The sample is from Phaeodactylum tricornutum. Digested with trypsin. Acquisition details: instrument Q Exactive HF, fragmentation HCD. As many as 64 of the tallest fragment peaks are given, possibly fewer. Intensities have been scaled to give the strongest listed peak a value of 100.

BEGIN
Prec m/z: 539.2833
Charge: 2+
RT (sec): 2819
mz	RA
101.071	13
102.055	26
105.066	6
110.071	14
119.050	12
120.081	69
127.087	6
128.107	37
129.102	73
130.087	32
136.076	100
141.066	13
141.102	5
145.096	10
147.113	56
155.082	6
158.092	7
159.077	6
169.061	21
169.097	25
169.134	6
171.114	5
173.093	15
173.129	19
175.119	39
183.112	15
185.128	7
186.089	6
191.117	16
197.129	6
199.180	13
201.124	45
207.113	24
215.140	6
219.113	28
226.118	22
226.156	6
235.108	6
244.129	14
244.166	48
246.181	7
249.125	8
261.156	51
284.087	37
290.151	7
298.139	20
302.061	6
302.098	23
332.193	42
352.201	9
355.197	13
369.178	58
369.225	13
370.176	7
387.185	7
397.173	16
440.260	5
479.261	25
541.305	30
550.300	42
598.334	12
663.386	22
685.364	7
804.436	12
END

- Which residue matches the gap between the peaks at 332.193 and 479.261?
  The gap is 147.068, which matches phenylalanine (F), residue mass 147.068.

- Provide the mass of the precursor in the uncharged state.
  With 1.00728 as the proton mass, (m/z − 1.00728) × 2 = 1076.552 Da.

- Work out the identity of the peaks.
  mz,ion
147.113,y1 +K
261.156,y2 +N
332.193,y3 +A
479.261,y4 +F
550.300,y5 +A
663.386,y6 +I
302.098,b3 +EGD
129.102,y1-H2O
130.087,y1-NH3
244.129,y2-NH3
169.061,b2-H2O
284.087,b3-H2O
397.173,b4-H2O
102.055,a1
159.077,a2
290.151,AFA internal
120.081,imm F

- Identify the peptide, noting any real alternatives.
  EGDIIAFANK
Conf.: very high